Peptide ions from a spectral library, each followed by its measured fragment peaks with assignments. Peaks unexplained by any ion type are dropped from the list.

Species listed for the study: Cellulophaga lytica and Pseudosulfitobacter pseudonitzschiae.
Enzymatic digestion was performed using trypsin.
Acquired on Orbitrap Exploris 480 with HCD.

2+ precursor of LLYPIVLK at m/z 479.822
129.102 | 10 = y1-H2O; 136.076 | 39 = imm Y; 147.113 | 7 = y1; 183.150 | 5 = int(PI-CO); 199.181 | 88 = a2
211.144 | 12 = int(PI); 227.176 | 43 = b2; 233.128 | 4 = int(YP-CO); 242.187 | 3 = y2-H2O; 260.198 | 11 = y2
261.124 | 6 = int(YP); 285.203 | 10 = y5 2+; 310.213 | 25 = int(PIV); 359.266 | 21 = y3; 366.738 | 7 = y6 2+
374.209 | 9 = int(LYP); 390.240 | 2 = b3; 423.298 | 12 = int(PIVL); 472.348 | 7 = y4; 473.277 | 19 = int(YPIV)
569.402 | 77 = y5; 732.466 | 100 = y6; 845.550 | 22 = y7
Match probability: 99%

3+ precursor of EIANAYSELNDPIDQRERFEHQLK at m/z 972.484
129.102 | 4 = y1-H2O; 147.113 | 4 = y1; 186.087 | 11 = int(AN); 215.139 | 54 = a2; 225.123 | 5 = b2-H2O
243.134 | 19 = b2; 257.124 | 6 = int(ANA); 260.197 | 4 = y2; 296.161 | 7 = b3-H2O; 314.172 | 7 = b3
410.203 | 7 = b4-H2O; 411.190 | 4 = b4-NH3; 428.216 | 7 = b4; 481.241 | 20 = b5-H2O; 499.252 | 14 = b5
677.358 | 3 = y10-NH3 2+; 685.869 | 27 = y10 2+; 784.402 | 4 = y6-NH3; 839.443 | 4 = y13-H2O 2+; 839.944 | 8 = y13-NH3 2+
848.451 | 100 = y13 2+; 868.101 | 6 = y21 3+; 891.775 | 15 = y22 3+; 905.964 | 4 = y14 2+; 906.465 | 5 = y14 2+ iso1
954.478 | 4 = y15-NH3 2+; 962.983 | 12 = y15 2+; 966.480 | 24 = parent-H2O 3+; 1019.532 | 14 = y16 2+; 1084.056 | 15 = y17 2+
1118.569 | 4 = y18-H2O 2+; 1119.063 | 7 = y18-NH3 2+; 1127.571 | 56 = y18 2+; 1200.084 | 6 = y19-H2O 2+; 1200.593 | 12 = y19-NH3 2+
1209.097 | 53 = y19 2+; 1244.615 | 33 = y20 2+; 1264.596 | 3 = b21 2+; 1301.638 | 24 = y21 2+; 1337.160 | 40 = y22 2+
1370.732 | 6 = y10
Match probability: 99%